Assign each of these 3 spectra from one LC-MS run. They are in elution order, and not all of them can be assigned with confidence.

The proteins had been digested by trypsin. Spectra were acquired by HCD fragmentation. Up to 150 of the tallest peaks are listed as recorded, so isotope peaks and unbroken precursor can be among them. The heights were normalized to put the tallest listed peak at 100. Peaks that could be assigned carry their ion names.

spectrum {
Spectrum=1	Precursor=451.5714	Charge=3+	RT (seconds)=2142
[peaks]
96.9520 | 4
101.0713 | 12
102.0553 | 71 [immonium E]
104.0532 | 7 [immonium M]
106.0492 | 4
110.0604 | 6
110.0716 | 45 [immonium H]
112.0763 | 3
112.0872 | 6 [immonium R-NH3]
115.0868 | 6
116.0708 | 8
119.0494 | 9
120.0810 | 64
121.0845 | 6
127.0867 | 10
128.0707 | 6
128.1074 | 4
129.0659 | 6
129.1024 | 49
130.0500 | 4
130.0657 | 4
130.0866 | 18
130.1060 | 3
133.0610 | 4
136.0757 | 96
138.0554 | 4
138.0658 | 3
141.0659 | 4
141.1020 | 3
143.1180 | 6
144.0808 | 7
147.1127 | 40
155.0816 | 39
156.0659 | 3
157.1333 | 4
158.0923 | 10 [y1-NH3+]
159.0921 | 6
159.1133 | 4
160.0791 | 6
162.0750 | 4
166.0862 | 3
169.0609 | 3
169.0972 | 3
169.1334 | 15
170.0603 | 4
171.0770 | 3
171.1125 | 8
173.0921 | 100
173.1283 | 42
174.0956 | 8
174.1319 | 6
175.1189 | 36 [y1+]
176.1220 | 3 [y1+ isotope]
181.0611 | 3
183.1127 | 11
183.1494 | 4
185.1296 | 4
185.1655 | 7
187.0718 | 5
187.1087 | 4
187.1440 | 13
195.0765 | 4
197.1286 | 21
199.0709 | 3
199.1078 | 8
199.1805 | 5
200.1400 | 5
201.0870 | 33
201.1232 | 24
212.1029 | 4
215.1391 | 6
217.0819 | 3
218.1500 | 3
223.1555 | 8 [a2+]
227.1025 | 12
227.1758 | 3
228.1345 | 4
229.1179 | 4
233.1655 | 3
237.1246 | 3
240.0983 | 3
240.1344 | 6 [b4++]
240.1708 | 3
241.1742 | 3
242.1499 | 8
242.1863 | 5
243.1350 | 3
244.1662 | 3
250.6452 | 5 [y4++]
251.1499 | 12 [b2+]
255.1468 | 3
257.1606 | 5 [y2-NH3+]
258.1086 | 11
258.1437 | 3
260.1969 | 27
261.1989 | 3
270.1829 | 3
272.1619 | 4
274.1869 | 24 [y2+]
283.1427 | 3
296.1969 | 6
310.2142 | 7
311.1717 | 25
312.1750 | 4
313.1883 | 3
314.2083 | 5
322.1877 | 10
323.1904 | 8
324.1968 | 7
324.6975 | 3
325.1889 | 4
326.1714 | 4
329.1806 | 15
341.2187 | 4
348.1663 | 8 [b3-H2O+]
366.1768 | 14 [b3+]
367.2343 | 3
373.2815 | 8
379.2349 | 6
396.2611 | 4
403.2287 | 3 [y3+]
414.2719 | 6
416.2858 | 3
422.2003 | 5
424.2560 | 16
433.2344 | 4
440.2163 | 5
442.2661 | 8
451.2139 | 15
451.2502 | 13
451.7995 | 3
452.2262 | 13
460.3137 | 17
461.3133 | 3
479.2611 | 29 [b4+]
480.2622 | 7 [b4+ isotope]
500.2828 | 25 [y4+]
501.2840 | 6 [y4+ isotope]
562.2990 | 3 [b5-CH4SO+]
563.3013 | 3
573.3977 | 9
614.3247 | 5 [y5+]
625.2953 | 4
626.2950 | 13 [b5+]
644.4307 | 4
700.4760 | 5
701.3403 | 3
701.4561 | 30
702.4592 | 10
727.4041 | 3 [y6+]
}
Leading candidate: HLDLM[+15.9949]INPEVR, probability 50%; HLDLM[+15.9949]LNPEVR, probability 50%
Observed mass: 1351.692 Da

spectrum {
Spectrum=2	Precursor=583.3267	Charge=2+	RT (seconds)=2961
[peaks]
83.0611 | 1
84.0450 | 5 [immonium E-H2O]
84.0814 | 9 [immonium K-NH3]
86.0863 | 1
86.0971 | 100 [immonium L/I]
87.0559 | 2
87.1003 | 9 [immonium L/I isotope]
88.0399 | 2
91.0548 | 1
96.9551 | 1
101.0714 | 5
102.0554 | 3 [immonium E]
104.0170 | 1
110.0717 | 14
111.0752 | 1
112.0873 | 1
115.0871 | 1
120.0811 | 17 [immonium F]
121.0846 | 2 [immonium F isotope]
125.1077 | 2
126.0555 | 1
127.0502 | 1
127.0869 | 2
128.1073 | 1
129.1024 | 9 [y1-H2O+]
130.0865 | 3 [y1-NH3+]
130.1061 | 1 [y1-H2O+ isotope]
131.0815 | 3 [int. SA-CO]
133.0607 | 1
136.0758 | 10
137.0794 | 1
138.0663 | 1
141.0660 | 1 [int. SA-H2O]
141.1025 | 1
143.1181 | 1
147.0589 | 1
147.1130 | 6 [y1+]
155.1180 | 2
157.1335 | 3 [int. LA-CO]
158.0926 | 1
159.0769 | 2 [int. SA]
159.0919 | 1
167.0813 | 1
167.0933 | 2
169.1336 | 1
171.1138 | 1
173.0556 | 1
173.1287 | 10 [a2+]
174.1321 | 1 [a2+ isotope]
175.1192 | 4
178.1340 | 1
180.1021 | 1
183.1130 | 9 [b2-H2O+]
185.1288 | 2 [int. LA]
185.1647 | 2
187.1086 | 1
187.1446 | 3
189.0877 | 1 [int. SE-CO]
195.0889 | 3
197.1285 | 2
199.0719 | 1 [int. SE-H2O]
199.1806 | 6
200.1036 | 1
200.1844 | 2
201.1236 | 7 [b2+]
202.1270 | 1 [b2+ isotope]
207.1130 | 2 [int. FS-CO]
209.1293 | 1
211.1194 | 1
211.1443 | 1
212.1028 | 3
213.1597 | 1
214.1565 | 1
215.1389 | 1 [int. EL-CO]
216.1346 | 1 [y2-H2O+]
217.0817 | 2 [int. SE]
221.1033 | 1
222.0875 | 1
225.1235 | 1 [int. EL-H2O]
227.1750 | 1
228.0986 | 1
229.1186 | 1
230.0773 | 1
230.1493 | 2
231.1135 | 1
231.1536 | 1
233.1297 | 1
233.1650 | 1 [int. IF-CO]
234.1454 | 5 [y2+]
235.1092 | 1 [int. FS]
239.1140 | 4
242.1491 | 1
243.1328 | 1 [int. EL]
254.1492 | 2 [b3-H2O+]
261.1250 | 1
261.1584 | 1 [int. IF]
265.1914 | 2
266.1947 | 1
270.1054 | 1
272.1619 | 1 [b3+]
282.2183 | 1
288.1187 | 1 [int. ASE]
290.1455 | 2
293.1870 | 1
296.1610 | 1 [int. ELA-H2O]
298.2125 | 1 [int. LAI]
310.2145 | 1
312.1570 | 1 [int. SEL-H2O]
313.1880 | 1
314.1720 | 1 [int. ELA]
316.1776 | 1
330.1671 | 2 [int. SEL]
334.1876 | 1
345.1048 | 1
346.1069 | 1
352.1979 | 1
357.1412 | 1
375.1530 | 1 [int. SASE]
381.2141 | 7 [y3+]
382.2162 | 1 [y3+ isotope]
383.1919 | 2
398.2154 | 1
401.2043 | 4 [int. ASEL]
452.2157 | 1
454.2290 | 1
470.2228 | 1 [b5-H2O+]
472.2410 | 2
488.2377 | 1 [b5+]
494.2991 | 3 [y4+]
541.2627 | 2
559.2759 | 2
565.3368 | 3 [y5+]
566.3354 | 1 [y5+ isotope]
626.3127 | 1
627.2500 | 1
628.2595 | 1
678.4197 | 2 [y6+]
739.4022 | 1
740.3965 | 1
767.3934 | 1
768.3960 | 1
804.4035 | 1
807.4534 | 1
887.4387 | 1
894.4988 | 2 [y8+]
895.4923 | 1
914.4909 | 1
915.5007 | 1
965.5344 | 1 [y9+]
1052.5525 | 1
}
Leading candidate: LSASELAIFSK, probability 98%
Backbone bonds with an ion: 8 of 10; Observed mass: 1164.639 Da; Residues the ladder does not order: L1-S2, S4-E5

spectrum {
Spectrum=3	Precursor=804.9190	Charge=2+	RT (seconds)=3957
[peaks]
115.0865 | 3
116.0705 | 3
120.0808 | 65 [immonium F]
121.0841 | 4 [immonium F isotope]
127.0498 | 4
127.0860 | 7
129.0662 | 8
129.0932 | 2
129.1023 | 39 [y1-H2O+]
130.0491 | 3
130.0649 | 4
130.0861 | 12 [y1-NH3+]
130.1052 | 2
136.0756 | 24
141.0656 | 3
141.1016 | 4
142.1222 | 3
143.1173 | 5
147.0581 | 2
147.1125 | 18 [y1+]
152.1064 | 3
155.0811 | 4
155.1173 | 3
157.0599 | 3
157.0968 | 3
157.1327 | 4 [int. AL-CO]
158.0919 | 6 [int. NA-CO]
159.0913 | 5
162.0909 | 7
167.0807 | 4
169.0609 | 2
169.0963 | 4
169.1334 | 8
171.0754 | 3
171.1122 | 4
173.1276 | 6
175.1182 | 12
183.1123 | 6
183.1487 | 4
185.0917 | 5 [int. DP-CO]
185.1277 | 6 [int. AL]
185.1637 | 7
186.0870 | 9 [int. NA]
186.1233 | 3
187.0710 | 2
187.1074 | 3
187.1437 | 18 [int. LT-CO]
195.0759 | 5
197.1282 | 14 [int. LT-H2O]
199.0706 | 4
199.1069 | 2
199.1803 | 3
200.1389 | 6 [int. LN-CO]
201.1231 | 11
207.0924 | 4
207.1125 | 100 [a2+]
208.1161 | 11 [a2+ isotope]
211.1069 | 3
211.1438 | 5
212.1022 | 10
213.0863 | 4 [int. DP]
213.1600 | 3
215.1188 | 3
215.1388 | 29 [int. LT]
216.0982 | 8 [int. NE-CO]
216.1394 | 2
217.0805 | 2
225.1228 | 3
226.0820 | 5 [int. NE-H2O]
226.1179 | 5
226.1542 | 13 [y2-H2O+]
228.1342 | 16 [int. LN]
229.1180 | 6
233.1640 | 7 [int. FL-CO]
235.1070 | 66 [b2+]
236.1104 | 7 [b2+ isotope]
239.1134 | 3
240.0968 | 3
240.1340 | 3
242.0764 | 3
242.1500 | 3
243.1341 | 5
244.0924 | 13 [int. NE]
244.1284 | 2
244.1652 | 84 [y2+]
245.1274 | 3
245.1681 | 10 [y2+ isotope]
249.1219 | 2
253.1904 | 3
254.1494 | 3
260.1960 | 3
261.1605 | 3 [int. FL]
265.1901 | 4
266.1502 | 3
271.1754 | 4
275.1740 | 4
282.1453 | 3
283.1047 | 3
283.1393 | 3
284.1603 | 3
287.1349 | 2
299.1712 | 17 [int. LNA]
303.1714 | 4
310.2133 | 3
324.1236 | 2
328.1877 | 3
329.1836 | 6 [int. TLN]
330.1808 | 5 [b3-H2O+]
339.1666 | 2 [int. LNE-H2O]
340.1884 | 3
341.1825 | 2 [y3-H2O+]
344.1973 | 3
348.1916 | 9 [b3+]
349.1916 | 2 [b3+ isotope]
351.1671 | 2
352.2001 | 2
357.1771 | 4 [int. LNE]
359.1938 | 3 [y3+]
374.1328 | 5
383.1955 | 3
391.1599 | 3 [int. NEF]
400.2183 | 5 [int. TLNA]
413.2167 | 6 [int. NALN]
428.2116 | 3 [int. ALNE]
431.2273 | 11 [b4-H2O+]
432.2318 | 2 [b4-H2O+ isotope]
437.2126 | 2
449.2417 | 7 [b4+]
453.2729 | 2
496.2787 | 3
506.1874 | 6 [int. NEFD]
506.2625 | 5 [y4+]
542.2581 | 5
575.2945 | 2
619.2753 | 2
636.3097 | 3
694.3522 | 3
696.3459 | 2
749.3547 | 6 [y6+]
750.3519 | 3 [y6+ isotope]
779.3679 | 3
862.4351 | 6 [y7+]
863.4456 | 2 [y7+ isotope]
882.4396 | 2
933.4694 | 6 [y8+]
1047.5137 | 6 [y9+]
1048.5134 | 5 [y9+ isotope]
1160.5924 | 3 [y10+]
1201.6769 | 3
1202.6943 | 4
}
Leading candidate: SFLTLNALNEFDPK, probability 99%
Backbone bonds with an ion: 11 of 13; Observed mass: 1607.823 Da; Residues the ladder does not order: S1-F2, N9-E10